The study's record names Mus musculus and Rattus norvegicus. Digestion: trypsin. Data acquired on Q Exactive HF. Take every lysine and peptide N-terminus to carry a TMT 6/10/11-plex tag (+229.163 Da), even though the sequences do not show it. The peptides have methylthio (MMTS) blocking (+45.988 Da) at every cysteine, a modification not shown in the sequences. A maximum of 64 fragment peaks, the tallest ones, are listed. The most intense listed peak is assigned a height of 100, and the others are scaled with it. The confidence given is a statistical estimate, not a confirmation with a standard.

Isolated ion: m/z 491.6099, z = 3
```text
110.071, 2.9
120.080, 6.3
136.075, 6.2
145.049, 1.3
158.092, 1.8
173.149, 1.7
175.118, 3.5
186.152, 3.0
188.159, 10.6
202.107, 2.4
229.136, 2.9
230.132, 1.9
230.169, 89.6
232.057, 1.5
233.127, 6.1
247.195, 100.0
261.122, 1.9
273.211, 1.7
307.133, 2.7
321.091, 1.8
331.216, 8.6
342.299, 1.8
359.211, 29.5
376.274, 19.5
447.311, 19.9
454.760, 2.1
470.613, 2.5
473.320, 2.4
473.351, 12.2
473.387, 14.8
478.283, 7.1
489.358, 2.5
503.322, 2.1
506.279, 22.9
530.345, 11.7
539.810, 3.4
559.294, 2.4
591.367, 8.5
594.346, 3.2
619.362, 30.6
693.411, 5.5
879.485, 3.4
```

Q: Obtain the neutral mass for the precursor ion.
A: 1471.808 Da, obtained as 3 × (m/z − 1.00728).

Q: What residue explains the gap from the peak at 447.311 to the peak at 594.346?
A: Difference 147.035, in line with methionine (M) with oxidation (residue mass 147.035).

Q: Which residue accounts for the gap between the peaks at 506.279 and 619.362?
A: Taking the difference yields 113.083, in agreement with leucine or isoleucine (L/I), residue mass 113.084.

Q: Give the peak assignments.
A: 376.274 = y1; 447.311 = y2; 594.346 = y3; 359.211 = b1; 506.279 = b2; 619.362 = b3; 879.485 = b5; 530.345 = y3-CH4SO; 693.411 = y4-CH4SO; 331.216 = a1; 478.283 = a2; 591.367 = a3; 120.080 = immonium F; 136.075 = immonium Y; 230.169 = whole tag

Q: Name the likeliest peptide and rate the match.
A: EFIPYM[+15.9949]AK
ID confidence: 99%